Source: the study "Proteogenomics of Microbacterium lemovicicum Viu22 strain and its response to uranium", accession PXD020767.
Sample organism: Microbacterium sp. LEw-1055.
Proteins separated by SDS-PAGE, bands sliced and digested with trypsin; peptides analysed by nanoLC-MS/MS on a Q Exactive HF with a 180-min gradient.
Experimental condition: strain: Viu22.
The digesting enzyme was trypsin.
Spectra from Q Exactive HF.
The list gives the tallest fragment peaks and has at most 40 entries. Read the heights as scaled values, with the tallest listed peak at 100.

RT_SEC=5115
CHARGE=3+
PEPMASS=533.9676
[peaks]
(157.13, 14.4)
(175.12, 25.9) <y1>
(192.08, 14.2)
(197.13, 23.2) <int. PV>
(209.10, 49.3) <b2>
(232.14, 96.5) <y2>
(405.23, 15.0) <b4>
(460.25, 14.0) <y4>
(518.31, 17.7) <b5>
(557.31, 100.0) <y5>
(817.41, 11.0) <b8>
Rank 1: AHPVIPSDLLPLDGR - 0.99
Modifications: none
Share of listed intensity explained: 92%
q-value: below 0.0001
Observed mass: 1598.881 Da